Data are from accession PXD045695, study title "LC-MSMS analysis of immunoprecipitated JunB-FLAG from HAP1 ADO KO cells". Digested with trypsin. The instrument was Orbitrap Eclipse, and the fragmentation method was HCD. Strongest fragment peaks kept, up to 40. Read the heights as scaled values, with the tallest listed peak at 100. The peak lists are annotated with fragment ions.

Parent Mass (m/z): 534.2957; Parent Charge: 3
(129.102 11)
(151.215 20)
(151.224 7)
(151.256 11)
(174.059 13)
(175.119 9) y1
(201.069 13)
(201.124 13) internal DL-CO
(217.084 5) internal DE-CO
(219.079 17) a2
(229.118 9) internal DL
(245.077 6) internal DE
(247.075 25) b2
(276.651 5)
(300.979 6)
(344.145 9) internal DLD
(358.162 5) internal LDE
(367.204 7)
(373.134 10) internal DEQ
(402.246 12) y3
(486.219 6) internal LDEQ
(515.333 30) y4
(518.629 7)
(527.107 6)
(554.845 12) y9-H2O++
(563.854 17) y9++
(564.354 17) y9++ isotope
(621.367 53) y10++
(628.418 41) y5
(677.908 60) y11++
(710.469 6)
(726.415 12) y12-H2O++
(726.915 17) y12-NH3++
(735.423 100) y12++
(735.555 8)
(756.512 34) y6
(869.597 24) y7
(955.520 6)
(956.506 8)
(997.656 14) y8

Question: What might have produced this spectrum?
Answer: MDLDEQLKILNLR [firm]

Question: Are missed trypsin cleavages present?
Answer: 1 (after K8).

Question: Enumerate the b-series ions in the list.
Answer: b2.

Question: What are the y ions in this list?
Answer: y1, y3, y4, y5, y6, y7, y8, y9, y10, y11 and y12.

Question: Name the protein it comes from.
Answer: Transcription elongation factor SPT5 (SUPT5H, O00267), residues 1067 to 1079.